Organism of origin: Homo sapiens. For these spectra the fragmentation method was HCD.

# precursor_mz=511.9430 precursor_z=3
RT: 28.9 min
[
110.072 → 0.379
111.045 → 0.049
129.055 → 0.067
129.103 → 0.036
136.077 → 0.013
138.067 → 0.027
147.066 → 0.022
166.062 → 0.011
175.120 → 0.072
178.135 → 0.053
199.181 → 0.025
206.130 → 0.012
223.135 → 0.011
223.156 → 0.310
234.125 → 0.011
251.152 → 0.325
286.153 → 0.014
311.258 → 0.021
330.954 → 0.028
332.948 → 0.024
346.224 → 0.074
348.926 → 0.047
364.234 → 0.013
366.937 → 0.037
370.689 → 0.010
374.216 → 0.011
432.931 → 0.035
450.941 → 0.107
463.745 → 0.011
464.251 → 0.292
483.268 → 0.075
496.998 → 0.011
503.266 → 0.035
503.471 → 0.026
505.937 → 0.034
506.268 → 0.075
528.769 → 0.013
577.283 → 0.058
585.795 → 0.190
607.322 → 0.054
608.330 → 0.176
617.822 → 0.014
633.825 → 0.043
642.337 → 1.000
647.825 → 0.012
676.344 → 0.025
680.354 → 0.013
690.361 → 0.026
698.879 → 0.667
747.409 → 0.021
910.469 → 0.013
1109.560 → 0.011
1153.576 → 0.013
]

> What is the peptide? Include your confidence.
HLINEYRPHQAR
How sure: 99%

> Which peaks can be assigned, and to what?
- y10²⁺, 642.34
- y11²⁺, 698.88
- immonium H, 110.07
- b2, 251.15
- a2, 223.16
- y7²⁺, 464.25
- y9²⁺, 585.80
- y5, 608.33
- precursor-NH3³⁺, 506.27
- b3-H2O, 346.22
- y1, 175.12
- y9-NH3²⁺, 577.28
- b5, 607.32
- y10-NH3²⁺, 633.83
- b8-H2O²⁺, 503.27
- precursor-H2O³⁺, 505.94
- y11-NH3²⁺, 690.36
- y6-NH3, 747.41
- immonium Y, 136.08
- b3, 364.23
- b11²⁺, 680.35
- y7-NH3, 910.47
- y8²⁺, 528.77
- y3, 374.22
- b7²⁺, 463.75

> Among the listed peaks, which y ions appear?
y1, y3, y5, y7, y8, y9, y10 and y11.